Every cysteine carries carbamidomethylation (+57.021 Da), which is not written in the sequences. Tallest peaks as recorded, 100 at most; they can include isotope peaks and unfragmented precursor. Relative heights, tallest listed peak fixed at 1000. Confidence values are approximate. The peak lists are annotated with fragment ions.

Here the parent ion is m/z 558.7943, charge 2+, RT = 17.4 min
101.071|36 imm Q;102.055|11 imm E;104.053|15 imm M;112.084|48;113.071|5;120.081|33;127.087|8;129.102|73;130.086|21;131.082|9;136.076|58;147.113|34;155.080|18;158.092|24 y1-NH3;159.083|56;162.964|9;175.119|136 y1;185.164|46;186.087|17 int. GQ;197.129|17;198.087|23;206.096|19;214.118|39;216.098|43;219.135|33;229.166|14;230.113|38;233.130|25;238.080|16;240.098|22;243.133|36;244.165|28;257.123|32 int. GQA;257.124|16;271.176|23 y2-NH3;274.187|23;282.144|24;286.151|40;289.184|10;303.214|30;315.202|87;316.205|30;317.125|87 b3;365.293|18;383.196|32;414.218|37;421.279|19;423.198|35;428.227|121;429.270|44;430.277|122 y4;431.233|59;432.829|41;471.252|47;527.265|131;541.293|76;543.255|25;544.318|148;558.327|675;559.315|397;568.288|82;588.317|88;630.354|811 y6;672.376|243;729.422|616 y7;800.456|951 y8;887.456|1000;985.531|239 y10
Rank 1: MGQAVAEAALR
Confidence: very strong, 99%
Modified residues: none; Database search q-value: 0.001; Organism: Chlamydomonas reinhardtii; Precursor neutral mass: 1115.574 Da; Order not shown by the fragments: G2-Q3, A6-E7, A8-L10

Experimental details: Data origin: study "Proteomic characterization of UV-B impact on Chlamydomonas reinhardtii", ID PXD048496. The sample was taken from Chlamydomonas reinhardtii. Recorded for this sample: material: cells, membrane-enriched pellet; treatment: control (UV-B blocked); time: 16 h; medium: High Salt Medium. Protein digestion was performed with trypsin. Acquisition instrument: Q Exactive HF.